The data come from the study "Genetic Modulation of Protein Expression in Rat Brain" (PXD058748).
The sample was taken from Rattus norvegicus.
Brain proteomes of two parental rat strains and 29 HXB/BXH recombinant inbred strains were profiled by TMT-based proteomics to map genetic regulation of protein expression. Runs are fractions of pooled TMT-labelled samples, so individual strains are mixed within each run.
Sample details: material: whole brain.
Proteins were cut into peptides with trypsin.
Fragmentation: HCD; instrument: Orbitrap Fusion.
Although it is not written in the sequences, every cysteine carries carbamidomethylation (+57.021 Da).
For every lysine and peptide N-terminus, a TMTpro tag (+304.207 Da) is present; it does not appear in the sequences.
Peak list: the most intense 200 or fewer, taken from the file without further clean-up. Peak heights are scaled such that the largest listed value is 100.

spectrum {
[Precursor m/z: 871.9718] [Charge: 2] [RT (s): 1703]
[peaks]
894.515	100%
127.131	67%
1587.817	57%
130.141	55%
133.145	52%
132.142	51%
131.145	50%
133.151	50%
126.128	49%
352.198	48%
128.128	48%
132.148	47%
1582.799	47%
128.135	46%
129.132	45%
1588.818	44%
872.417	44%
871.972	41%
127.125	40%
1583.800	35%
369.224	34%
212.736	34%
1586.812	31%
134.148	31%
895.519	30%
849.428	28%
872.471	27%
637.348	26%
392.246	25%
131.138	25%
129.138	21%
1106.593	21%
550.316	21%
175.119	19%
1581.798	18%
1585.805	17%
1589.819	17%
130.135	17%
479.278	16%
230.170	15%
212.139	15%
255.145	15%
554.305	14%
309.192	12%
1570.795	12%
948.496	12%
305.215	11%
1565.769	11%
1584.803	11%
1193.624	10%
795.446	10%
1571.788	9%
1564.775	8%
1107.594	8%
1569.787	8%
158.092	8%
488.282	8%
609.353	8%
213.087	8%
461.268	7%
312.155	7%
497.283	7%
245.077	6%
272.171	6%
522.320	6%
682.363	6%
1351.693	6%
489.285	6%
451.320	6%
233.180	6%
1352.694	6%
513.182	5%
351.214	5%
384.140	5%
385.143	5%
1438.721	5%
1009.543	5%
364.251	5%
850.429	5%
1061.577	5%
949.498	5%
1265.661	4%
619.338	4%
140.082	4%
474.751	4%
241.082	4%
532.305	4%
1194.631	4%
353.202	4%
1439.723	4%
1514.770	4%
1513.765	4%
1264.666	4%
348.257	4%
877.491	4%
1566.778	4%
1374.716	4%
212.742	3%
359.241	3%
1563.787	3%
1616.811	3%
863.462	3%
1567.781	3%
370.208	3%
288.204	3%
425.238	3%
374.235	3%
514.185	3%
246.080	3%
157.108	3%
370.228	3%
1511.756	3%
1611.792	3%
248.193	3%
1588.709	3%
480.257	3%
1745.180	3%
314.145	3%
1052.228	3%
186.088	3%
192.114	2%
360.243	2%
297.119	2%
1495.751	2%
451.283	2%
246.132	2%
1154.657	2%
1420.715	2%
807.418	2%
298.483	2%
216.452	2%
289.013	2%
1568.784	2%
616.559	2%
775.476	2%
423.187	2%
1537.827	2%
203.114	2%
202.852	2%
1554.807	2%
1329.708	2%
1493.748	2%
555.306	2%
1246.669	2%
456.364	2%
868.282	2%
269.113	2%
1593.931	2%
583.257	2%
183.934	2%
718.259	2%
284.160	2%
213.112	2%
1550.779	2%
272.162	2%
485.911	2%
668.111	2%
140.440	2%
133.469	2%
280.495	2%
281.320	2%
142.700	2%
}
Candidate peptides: {"SSASPDVLQGQPPR": "99%"}
Elemental formula: C68[13C]7H124N20[15N]2O25
Calculated monoisotopic mass: 1741.9284 Da
Share of listed intensity explained: 67%
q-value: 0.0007
Source protein: Ubiquitin-conjugating enzyme E2, J1 (Ube2j1, A0A8I6A9S4)
Residues: 265-278
Observed mass: 1741.929 Da
Marked peaks:
- reporter ion, 126.128
- reporter ion, 127.125
- reporter ion, 127.131
- reporter ion, 128.128
- reporter ion, 128.135
- reporter ion, 129.132
- reporter ion, 129.138
- reporter ion, 130.135
- reporter ion, 130.141
- reporter ion, 131.138
- reporter ion, 131.145
- reporter ion, 132.142
- reporter ion, 132.148
- reporter ion, 133.145
- reporter ion, 133.151
- reporter ion, 134.148
- y1-18, 157.108
- y1-17, 158.092
- y1, 175.119
- QG internal, 186.088
- PD internal, 213.087
- y2-17, 255.145
- y2, 272.171
- intact tag, 305.215
- PDV internal, 312.155
- QGQ internal, 314.145
- y3-18, 351.214
- y3-17, 352.198
- y3-17 M+1, 353.202
- a1, 364.251
- y3, 369.224
- y3 M+1, 370.228
- b1, 392.246
- PDVL internal, 425.238
- a2, 451.283
- b2-18, 461.268
- b2, 479.278
- y4-17, 480.257
- y4, 497.283
- a3, 522.320
- b3-18, 532.305
- b3, 550.316
- y5, 554.305
- y5 M+1, 555.306
- a4, 609.353
- b4-18, 619.338
- b4, 637.348
- y6, 682.363
- y7, 795.446
- b6, 849.428
- b6 M+1, 850.429
- precursor-17^2+, 863.462
- precursor^2+, 871.972
- precursor^2+ M+1, 872.471
- y8-17, 877.491
- y8, 894.515
- y8 M+1, 895.519
- b7, 948.496
- b7 M+1, 949.498
- y9, 1009.543
- b8, 1061.577
- y10, 1106.593
- y10 M+1, 1107.594
- y11, 1193.624
- y11 M+1, 1194.631
- b10, 1246.669
- y12, 1264.666
- y12 M+1, 1265.661
- y13, 1351.693
- y13 M+1, 1352.694
- b11, 1374.716